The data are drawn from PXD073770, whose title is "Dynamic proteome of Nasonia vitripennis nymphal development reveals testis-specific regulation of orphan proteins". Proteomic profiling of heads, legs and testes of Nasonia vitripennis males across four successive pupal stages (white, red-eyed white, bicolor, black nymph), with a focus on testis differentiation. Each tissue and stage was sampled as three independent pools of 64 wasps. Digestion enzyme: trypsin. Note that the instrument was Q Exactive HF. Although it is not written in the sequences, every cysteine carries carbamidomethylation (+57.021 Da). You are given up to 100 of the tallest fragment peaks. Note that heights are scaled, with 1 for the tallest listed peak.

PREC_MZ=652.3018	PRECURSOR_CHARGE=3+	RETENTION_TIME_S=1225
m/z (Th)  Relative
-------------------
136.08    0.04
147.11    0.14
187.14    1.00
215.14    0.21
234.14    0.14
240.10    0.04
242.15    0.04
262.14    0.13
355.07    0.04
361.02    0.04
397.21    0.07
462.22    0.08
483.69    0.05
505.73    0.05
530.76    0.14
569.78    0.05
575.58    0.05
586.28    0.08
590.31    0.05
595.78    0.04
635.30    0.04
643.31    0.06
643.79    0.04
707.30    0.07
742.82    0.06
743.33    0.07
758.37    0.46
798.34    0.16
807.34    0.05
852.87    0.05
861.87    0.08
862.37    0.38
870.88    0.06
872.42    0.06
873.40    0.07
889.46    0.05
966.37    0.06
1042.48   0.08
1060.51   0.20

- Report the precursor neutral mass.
  Neutral mass: 1953.884 Da; formula: (m/z − 1.00728) × 3.

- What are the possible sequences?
  * TLQQACDKHDPTYYSK (very strong)

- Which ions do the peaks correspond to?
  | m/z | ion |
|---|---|
| 136.08 | imm Y |
| 147.11 | y1 |
| 187.14 | a2 |
| 215.14 | b2 |
| 234.14 | y2 |
| 242.15 | internal-LQ |
| 397.21 | y3 |
| 505.73 | y8^2 |
| 569.78 | y9^2 |
| 643.31 | y5-18 |
| 707.30 | y11^2 |
| 742.82 | y12^2 |
| 743.33 | y12^2 M+1 |
| 758.37 | y6 |
| 798.34 | y13-17^2 |
| 852.87 | b14-17^2 |
| 861.87 | y14-18^2 |
| 862.37 | y14-17^2 |
| 870.88 | y14^2 |
| 873.40 | y7 |

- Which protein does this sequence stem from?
  coproporphyrinogen oxidase (100119936, A0A7M7IUB3), residues 230 to 245.